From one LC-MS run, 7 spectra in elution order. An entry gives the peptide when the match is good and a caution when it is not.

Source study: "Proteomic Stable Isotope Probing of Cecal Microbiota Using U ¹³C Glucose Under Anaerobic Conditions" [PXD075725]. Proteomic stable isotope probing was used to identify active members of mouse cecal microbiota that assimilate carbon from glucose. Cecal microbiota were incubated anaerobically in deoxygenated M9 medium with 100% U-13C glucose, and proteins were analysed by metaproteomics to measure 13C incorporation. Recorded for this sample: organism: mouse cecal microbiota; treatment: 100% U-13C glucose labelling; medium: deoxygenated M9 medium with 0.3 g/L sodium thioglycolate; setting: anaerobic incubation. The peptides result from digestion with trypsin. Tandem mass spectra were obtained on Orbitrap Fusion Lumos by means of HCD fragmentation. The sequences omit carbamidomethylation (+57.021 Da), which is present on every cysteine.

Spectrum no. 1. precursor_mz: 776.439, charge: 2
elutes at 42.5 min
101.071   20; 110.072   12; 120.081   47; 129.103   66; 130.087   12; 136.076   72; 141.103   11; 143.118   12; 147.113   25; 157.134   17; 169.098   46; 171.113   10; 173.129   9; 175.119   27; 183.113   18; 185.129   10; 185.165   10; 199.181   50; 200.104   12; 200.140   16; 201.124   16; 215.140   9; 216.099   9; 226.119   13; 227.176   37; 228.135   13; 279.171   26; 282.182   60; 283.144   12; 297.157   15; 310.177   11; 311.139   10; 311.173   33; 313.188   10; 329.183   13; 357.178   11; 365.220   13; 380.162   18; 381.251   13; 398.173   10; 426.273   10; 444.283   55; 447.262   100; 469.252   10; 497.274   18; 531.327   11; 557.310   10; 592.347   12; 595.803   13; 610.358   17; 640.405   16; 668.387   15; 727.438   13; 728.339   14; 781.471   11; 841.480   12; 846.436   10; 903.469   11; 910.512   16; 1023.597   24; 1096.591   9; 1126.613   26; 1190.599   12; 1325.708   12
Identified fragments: {"y1": 175.12, "y9": 1023.60, "a2": 101.07, "y8": 910.51, "y6": 668.39, "b4-H2O": 297.16, "imm(H)": 110.07, "y7": 781.47, "y5": 531.33, "b3": 216.10}
Putative IDs:
1. AGSVNVLELHGSVLR at M+1 - 85%
Intensity explained: 12% | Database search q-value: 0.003 | Observed mass: 1550.863 Da (M+1 peak)

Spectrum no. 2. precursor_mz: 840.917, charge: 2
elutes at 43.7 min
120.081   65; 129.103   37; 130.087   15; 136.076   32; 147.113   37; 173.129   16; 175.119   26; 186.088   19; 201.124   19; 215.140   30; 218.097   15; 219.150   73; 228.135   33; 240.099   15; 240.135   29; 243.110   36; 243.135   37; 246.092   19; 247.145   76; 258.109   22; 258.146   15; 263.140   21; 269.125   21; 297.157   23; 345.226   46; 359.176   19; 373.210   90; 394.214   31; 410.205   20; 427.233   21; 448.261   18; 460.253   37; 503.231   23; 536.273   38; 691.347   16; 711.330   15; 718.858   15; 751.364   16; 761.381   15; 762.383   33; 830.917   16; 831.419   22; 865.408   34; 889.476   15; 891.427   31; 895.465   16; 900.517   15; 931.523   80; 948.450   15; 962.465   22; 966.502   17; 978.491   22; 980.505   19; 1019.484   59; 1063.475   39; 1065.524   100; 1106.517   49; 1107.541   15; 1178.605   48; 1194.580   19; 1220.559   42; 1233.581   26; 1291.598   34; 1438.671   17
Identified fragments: {"b2": 243.14, "y7 iso1": 762.38, "a2": 215.14, "y1": 175.12, "precursor-H2O^2 iso1": 831.42, "y11": 1194.58, "precursor-H2O^2": 830.92, "y7": 761.38, "y10": 1107.54, "y8": 889.48, "y13^2": 718.86}
Putative IDs:
1. ELIESSMKEIAEGSR at M+2 - 65%
2. KELDQLSIM(ox)CGVNR at M+2 - 10%
More than one sequence is compatible with the scan.
Observed mass: 1679.819 Da (M+2 peak)

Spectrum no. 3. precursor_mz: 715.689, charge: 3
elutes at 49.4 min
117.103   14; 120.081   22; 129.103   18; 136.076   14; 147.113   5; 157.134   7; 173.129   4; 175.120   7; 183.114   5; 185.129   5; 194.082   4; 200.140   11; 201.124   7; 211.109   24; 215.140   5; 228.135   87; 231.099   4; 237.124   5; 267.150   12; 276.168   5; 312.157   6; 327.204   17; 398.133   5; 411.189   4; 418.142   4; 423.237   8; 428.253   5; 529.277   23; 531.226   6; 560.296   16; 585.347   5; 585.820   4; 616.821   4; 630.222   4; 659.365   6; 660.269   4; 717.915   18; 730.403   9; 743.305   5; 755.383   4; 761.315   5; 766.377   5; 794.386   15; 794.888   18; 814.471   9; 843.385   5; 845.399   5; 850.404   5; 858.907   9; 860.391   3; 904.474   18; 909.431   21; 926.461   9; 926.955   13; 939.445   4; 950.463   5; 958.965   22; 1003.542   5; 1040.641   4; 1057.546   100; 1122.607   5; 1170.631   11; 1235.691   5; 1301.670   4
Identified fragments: {"y9": 1057.55, "b2": 228.14, "b2-NH3": 211.11, "y9^2": 529.28, "imm(F)": 120.08, "y18^2": 958.97, "y17^2": 909.43, "y15^2 iso1": 794.89, "b3": 327.20, "y4": 560.30, "y15^2": 794.39, "a2": 200.14, "y10": 1170.63, "y16^2": 858.91, "y6": 730.40, "y3": 423.24, "int(VT)": 201.12, "y1": 175.12, "y5": 659.37, "b9": 843.39, "b4": 428.25, "int(VT-H2O)": 183.11, "y2": 276.17, "y11": 1301.67, "int(VT-CO)": 173.13, "y10^2": 585.82, "int(TE)": 231.10}
Putative IDs:
1. VQVTEGGGDMLPTEAVHFTR at M+1 - 99%
Intensity explained: 65% | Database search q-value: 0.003 | Observed mass: 2144.045 Da (M+1 peak)

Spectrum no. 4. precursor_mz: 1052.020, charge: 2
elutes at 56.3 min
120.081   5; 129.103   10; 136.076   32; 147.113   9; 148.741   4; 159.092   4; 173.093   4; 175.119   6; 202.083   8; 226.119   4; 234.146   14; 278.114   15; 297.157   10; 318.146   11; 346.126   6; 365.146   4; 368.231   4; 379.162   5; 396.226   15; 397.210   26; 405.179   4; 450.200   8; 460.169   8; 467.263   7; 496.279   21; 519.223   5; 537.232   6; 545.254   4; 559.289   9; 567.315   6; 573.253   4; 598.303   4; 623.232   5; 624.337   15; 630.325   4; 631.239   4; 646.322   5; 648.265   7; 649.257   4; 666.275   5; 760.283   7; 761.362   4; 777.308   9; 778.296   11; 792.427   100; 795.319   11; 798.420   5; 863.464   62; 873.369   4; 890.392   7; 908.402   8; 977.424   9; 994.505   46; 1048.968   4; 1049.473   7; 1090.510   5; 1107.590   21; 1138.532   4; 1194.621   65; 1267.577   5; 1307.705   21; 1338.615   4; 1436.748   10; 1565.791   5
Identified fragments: {"y8": 792.43, "y12": 1194.62, "y9": 863.46, "y10": 994.51, "imm(Y)": 136.08, "y3": 397.21, "y13": 1307.71, "y11": 1107.59, "y4": 496.28, "int(PAGAV)": 396.23, "y6": 624.34, "int(YN)": 278.11, "y2": 234.15, "b3-H2O": 318.15, "b7": 795.32, "b7-NH3": 778.30, "int(APAG)": 297.16, "y14": 1436.75, "y1-H2O": 129.10, "int(PAGAVY)": 559.29, "b9-H2O": 977.42, "b7-H2O": 777.31, "y1": 147.11, "b8": 908.40, "int(NSEE)": 460.17, "int(NS)": 202.08, "b4": 450.20, "b6-H2O": 648.27, "b8-H2O": 890.39, "y5": 567.32, "b5": 537.23, "int(SEE)": 346.13, "b5-H2O": 519.22, "b6": 666.28, "y15": 1565.79, "int(TYN)": 379.16, "b10-H2O": 1090.51, "int(YNS)": 365.15, "b2": 173.09, "int(PAG)": 226.12}
Putative IDs:
1. ATYNSEEISLMAPAGAVYSK at M+1 - 90%
Intensity explained: 86% | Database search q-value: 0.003 | Observed mass: 2102.025 Da (M+1 peak)

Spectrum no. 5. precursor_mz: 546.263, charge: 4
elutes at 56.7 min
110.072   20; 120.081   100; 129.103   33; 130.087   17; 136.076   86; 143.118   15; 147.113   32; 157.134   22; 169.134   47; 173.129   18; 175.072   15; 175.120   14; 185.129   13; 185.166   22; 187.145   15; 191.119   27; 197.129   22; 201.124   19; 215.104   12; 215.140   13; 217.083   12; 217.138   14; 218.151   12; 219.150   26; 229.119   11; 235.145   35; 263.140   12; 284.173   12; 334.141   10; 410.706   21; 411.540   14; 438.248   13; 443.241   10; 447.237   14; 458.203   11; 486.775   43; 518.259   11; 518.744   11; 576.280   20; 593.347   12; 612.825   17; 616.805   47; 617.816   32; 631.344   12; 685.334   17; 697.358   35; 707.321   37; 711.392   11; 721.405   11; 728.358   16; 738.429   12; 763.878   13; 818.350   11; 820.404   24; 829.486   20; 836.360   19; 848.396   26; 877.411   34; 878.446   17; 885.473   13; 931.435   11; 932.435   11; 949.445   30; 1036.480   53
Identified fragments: {"imm(Y)": 136.08, "y8": 1036.48, "b11^2": 616.81, "y5": 707.32, "y1-H2O": 129.10, "y1": 147.11, "b8": 949.45, "b7": 848.40, "y6": 820.40, "y6^2": 410.71, "y4": 576.28, "imm(H)": 110.07, "y1-NH3": 130.09, "b6": 685.33, "a2": 143.12, "y10^3": 411.54, "y3": 447.24, "y2": 284.17, "y8^2": 518.74, "b8-H2O iso1": 932.44, "b8-H2O": 931.44}
Putative IDs:
1. LGYHVDYTPVSELMEYHK at M+1 - 99%
Intensity explained: 39% | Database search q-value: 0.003 | Observed mass: 2181.023 Da (M+1 peak)

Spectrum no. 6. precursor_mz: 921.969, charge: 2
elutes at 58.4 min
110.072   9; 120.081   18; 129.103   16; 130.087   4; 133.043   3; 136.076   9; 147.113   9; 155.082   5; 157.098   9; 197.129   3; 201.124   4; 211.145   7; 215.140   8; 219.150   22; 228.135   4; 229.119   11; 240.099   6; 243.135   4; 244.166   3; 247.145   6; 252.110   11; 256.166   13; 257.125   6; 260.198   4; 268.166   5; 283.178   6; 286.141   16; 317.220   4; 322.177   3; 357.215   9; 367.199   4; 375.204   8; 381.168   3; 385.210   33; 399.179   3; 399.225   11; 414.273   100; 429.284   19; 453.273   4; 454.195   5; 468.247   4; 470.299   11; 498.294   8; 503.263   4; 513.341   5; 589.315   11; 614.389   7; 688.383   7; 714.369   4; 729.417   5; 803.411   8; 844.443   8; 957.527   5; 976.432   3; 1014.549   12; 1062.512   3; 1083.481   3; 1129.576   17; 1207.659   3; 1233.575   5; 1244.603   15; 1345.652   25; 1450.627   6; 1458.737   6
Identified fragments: {"imm(F)": 120.08, "y1-H2O": 129.10, "b2": 252.11, "imm(Y)": 136.08, "imm(H)": 110.07, "y1": 147.11, "y1-NH3": 130.09, "y2": 260.20, "b3-H2O": 381.17, "b3": 399.18, "y11": 1207.66}
Putative IDs:
1. HNFYAGPSILSEYTIK at M+3 - 60%
Observed mass: 1841.923 Da (M+3 peak)

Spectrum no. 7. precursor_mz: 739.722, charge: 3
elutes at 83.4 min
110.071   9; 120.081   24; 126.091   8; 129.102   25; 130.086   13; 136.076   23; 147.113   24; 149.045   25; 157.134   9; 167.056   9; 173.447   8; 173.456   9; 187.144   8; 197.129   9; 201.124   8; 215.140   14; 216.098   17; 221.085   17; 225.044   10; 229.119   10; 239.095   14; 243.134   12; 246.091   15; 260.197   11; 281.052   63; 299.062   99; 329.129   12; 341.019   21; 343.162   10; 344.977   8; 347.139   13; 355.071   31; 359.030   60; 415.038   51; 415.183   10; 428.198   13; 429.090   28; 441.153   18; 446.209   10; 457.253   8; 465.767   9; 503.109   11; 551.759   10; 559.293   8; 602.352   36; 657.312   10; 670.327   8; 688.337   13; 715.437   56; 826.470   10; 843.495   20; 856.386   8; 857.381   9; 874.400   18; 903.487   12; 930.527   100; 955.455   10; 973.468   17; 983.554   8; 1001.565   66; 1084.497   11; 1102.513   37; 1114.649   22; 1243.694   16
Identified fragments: {"y8": 930.53, "y9": 1001.57, "y6": 715.44, "b10": 1102.51, "y5": 602.35, "y1-H2O": 129.10, "y1": 147.11, "y10": 1114.65, "y7": 843.50, "b8": 874.40, "int(NT)": 216.10, "b9": 973.47, "y11": 1243.69, "b2": 246.09, "int(LE-CO)": 215.14, "b4-H2O": 428.20, "b3": 347.14, "y1-NH3": 130.09, "b6": 688.34, "int(LE)": 243.13, "b3-H2O": 329.13, "b10-H2O": 1084.50, "y2": 260.20, "b4": 446.21, "int(IND)": 343.16, "int(VE)": 229.12, "int(EEGV)": 415.18, "y7-NH3": 826.47, "b9-H2O": 955.46, "b8-NH3": 857.38, "y8^2": 465.77, "b8-H2O": 856.39, "b5": 559.29, "b6-H2O": 670.33, "y8-NH3^2": 457.25, "int(TV)": 201.12, "y3^2": 187.14, "y9-H2O": 983.55}
Putative IDs:
1. MNTVLEEGVELASQINDLLK at M+1 - 99%
Intensity explained: 54% | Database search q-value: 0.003 | Observed mass: 2216.144 Da (M+1 peak)